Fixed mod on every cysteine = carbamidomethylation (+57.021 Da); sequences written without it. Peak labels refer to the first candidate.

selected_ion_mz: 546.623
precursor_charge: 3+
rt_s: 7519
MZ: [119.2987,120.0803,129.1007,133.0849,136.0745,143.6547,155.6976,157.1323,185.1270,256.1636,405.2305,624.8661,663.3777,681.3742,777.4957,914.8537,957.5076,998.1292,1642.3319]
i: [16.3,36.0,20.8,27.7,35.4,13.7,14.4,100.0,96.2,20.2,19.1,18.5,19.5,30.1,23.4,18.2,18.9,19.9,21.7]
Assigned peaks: [(157.1323, "a_2"), (185.1270, "b_2"), (136.0745, "imm Y"), (681.3742, "y_5"), (256.1636, "b_3"), (405.2305, "y_3"), (957.5076, "b_10")]
Peptide call: ALAAEVSDSLYLVMR
Confidence: probable, 90%
Mods: none
Chemical formula: C72H120N18O23S
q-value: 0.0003
Source protein: Phospho-2-dehydro-3-deoxyheptonate aldolase, Tyr-sensitive (aroF, P00888)
Precursor neutral mass: 1636.847 Da
Order not fixed by the main ion series: A1-L2, A4-L10, Y11-L12, V13-R15

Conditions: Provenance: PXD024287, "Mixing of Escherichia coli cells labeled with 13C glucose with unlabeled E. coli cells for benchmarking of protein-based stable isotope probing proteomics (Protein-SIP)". The sample derives from Escherichia coli. Experimental condition: strain: K-12; material: cell pellet; medium: M9 minimal medium with glucose. Enzyme: trypsin. MS instrument: Q Exactive Plus | fragmentation: HCD.